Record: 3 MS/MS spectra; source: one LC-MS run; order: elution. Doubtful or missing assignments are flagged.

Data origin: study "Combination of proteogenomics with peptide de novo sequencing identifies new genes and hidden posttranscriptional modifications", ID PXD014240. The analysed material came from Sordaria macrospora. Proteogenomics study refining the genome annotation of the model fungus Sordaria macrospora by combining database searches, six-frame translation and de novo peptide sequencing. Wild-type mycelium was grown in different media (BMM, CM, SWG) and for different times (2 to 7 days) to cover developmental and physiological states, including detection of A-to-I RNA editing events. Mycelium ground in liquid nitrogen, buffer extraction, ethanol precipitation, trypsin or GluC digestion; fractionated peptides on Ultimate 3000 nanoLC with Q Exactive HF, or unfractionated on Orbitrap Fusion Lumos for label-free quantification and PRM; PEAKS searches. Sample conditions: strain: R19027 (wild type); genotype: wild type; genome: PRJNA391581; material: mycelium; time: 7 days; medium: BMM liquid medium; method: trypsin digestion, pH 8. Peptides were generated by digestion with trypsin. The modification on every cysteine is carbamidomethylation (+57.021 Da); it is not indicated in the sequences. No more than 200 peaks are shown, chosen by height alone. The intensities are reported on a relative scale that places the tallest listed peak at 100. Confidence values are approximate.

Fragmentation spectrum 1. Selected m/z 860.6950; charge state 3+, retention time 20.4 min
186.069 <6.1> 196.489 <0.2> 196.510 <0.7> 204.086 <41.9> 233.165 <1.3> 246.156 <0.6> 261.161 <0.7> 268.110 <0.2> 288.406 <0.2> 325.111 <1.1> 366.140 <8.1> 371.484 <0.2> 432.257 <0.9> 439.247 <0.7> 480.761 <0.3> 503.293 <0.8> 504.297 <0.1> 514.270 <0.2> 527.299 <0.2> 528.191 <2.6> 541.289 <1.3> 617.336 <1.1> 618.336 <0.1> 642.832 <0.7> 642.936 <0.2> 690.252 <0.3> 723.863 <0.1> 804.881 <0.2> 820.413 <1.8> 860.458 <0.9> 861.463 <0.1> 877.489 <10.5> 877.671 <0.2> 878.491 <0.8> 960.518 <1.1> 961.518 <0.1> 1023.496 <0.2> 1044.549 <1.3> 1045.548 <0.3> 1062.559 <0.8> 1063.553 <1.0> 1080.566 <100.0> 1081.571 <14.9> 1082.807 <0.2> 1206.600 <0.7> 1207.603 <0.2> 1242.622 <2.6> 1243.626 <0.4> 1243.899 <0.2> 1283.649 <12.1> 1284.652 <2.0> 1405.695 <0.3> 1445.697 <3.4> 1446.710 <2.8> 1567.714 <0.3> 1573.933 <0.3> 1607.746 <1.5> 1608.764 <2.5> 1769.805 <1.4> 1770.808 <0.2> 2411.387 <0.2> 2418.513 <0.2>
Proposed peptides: no confident match

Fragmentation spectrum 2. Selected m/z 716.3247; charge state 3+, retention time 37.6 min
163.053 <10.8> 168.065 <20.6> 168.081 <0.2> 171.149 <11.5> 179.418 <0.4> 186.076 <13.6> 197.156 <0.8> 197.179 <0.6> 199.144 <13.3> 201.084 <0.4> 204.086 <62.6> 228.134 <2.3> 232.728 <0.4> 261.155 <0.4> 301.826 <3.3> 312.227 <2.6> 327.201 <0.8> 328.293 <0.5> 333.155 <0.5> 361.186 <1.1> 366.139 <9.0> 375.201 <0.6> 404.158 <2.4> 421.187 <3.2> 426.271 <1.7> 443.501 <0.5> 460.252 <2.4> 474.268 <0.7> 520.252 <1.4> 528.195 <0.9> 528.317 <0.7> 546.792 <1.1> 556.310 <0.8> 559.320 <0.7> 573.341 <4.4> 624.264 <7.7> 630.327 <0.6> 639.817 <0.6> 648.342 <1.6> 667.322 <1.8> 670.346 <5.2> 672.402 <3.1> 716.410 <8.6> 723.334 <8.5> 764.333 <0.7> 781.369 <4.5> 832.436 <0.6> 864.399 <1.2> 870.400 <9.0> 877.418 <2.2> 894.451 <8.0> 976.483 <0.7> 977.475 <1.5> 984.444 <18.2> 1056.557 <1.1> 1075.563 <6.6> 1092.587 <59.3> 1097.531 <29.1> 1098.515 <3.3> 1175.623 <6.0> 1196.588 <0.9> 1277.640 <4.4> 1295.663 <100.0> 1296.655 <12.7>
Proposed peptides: {"VVINFVCN[Glycan:HexNAc2Hex4]K": "fairly confident"}
Share of listed intensity explained: 69%
Stretches of unproven order: C7-K9
Labelled peaks: 421.187 y3 | 520.252 y4 | 667.322 y5 | 781.369 y6 | 894.451 y7 | 199.144 b2 | 312.227 b3 | 426.271 b4 | 573.341 b5 | 672.402 b6 | 404.158 y3-NH3 | 877.418 y7-NH3 | 171.149 a2 | 168.065 ox HexNAc-2H2O | 186.076 ox HexNAc-H2O | 204.086 ox HexNAc | 366.139 ox HexHexNAc | 546.792 Y0^2 | 648.342 Y1^2 | 1092.587 Y0 | 1295.663 Y1 | 228.134 internal-IN | 327.201 internal-VIN | 361.186 internal-NFV | 375.201 internal-INF | 474.268 internal-VINF

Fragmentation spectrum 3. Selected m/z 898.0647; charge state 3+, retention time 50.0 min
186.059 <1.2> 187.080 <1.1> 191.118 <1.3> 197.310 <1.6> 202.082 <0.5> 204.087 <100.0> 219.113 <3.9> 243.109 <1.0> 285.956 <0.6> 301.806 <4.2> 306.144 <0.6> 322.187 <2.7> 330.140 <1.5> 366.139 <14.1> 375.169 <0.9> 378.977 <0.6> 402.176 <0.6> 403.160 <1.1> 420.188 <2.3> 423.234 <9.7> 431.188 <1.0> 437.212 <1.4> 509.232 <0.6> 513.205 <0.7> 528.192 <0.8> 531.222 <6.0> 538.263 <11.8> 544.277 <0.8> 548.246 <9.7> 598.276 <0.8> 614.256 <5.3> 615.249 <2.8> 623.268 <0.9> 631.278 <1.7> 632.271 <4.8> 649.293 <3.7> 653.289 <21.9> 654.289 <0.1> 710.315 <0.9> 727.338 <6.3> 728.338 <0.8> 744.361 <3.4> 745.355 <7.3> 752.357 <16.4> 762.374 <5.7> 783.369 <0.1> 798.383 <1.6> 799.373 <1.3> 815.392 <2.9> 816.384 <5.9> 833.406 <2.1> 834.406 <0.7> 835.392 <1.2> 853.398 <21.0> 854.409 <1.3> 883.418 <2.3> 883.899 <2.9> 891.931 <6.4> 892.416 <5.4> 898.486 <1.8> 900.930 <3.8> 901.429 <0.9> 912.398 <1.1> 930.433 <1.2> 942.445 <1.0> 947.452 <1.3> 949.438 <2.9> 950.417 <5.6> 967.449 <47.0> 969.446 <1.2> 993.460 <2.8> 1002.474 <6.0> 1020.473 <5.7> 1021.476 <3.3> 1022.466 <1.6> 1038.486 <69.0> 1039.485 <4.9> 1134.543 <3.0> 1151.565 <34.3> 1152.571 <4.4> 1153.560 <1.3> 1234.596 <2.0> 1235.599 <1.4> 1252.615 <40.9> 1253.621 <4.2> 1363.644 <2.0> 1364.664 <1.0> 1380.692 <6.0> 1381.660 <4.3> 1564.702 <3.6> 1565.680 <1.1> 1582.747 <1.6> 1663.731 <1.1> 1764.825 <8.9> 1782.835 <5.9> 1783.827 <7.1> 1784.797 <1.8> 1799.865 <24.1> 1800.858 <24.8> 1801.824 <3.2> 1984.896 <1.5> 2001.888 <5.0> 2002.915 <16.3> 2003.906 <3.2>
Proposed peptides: {"FASN[Glycan:HexNAc2Hex3]QTLANTVDDTFR": "fairly confident"}
Share of listed intensity explained: 81%
Stretches of unproven order: F1-A2, S3-N4, F15-R16
Labelled peaks: 322.187 y2 | 423.234 y3 | 538.263 y4 | 653.289 y5 | 752.357 y6 | 853.398 y7 | 967.449 y8 | 1038.486 y9 | 1151.565 y10 | 1252.615 y11 | 219.113 b2 | 420.188 b4 | 548.246 b5 | 649.293 b6 | 762.374 b7 | 833.406 b8 | 947.452 b9 | 835.392 y7-H2O | 949.438 y8-H2O | 950.417 y8-NH3 | 1020.473 y9-H2O | 1134.543 y10-NH3 | 1234.596 y11-H2O | 1363.644 y12-NH3 | 403.160 b4-NH3 | 531.222 b5-NH3 | 631.278 b6-H2O | 632.271 b6-NH3 | 744.361 b7-H2O | 745.355 b7-NH3 | 816.384 b8-NH3 | 930.433 b9-NH3 | 191.118 a2 | 204.087 ox HexNAc | 366.139 ox HexHexNAc | 1799.865 Y0 | 2002.915 Y1 | 202.082 internal-SN | 243.109 internal-NQ | 330.140 internal-SNQ | 431.188 internal-SNQT | 654.289 y5 iso1 | 834.406 b8 iso1 | 854.409 y7 iso1 | 1021.476 y9-H2O iso1 | 1039.485 y9 iso1 | 1152.571 y10 iso1 | 1235.599 y11-H2O iso1 | 1253.621 y11 iso1 | 1800.858 Y0 iso1 | 2003.906 Y1 iso1